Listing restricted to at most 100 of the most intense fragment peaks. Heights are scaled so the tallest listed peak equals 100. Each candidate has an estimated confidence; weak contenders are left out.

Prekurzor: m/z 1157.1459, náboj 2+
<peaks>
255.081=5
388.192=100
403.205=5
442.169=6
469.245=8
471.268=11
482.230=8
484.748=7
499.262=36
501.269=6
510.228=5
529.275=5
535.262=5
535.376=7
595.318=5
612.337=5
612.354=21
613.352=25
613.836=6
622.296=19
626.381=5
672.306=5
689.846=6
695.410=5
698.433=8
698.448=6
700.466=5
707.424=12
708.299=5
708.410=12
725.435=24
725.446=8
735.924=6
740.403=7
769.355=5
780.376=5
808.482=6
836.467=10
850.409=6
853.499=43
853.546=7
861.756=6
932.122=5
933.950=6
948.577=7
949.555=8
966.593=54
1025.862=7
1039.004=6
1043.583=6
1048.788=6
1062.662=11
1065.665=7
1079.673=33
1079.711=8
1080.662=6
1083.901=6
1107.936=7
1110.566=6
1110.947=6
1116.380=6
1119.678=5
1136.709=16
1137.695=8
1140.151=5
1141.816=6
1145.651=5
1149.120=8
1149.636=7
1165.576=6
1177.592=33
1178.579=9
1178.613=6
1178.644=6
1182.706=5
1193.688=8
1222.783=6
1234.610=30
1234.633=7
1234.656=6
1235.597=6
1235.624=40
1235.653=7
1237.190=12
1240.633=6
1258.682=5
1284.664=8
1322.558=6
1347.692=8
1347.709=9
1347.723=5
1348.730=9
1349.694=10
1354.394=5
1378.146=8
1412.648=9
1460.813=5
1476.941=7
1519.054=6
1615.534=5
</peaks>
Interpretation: LNTGIILQIIGPVMDISFPSGK, probability 90%
Modified residues: none
Monoisotopic mass: 2312.2814 Da
Precursor error: -1.8 ppm
Share of listed intensity explained: 36%
Cleavages seen: 9 of 21
Protein match: ATP synthase subunit beta, chloroplastic (atpB, P31476)
Protein positions: 7-28
Precursor neutral mass: 2312.277 Da
Interpreted peaks: b6 = 612.354 | y6 = 622.296 | b7-18 = 707.424 | b7-17 = 708.410 | b7 = 725.446 | b8-17 = 836.467 | y8 = 850.409 | b8 = 853.499 | b9-18 = 948.577 | b9-17 = 949.555 | b9 = 966.593 | y20(2+) = 1043.583 | b10-17 = 1062.662 | b10 = 1079.673 | b10 isotope = 1080.662 | b11-17 = 1119.678 | b11 = 1136.709 | b11 isotope = 1137.695 | y11 = 1177.592 | y11 isotope = 1178.579 | y11 isotope = 1178.613 | y12 = 1234.610 | y12 isotope = 1235.597 | y13 = 1347.692 | y14 = 1460.813

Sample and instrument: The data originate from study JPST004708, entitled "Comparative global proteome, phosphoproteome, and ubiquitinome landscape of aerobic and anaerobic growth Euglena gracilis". Sample origin: Euglena gracilis. Recorded for this sample: strain: NIES-48; material: cells; treatment: anaerobic (sealed, dark, no shaking, 2 days); medium: nitrogen-free modified Cramer-Myers medium pH 3.5; extract: K-epsilon-GG ubiquitin remnant peptide enrichment; method: timsTOF HT, 60 min gradient, DDA. Enzymatic digestion was performed using trypsin.